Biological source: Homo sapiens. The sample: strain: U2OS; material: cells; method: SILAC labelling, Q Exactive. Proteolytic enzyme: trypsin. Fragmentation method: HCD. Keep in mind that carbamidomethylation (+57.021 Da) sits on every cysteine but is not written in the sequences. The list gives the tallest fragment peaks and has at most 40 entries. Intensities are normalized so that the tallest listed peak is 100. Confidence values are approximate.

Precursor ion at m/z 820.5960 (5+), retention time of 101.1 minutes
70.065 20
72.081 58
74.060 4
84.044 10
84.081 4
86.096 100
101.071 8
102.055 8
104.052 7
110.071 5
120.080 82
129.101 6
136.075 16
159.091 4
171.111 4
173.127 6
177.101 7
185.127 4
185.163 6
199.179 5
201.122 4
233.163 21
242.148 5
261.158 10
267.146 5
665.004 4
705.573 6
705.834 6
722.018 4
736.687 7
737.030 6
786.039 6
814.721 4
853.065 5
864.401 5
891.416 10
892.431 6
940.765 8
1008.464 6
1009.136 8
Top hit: FISDKDASIVGFFDDSFSEAHSEFLKAASNLRDNYR
Match confidence: 60%
Fragment assignments:
70.065 20 ?
72.081 58 imm V
74.060 4 ?
84.044 10 imm E-H2O
84.081 4 imm K-NH3
86.096 100 imm L/I
101.071 8 ?
102.055 8 imm E
104.052 7 ?
110.071 5 imm H
120.080 82 imm F
129.101 6 ?
136.075 16 imm Y
159.091 4 ?
171.111 4 ?
173.127 6 IS-CO internal
177.101 7 ?
185.127 4 ?
185.163 6 ?
199.179 5 ?
201.122 4 IS internal
233.163 21 a2
242.148 5 ?
261.158 10 b2
267.146 5 ?
665.004 4 ?
705.573 6 ?
705.834 6 b13-NH3++
722.018 4 ?
736.687 7 y19+++
737.030 6 ?
786.039 6 ?
814.721 4 y21+++
853.065 5 y22+++
864.401 5 b8
891.416 10 y23+++
892.431 6 ?
940.765 8 ?
1008.464 6 y26+++
1009.136 8 ?